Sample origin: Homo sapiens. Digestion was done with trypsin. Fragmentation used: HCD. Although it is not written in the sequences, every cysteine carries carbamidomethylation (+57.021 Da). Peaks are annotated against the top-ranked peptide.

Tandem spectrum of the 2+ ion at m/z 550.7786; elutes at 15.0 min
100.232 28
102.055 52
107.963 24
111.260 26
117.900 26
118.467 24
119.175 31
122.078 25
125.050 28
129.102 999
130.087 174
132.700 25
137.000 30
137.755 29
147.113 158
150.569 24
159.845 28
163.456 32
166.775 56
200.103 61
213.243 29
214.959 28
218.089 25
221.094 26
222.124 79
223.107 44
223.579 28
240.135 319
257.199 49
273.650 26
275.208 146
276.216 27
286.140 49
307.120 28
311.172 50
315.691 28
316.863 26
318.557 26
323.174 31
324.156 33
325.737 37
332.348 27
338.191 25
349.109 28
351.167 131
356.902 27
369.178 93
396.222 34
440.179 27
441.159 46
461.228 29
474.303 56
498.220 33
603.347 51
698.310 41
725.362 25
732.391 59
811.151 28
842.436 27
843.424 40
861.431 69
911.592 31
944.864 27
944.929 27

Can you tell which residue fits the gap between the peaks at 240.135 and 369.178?
That is a gap of 129.043, so it matches glutamate (E) (residue mass 129.043).

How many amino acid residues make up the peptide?
It has 9 residues.

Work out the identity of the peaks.
102.055 (immonium E), 129.102 (y1-H2O), 130.087 (y1-NH3), 147.113 (y1), 222.124 (b2-H2O), 223.107 (b2-NH3), 240.135 (b2), 257.199 (y2-H2O), 275.208 (y2), 351.167 (b3-H2O), 369.178 (b3), 474.303 (y4), 498.220 (b4), 603.347 (y5), 732.391 (y6), 843.424 (y7-H2O), 861.431 (y7)

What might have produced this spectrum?
* [Gln->pyro-Glu]-QKEEEAQKK, probability 0.90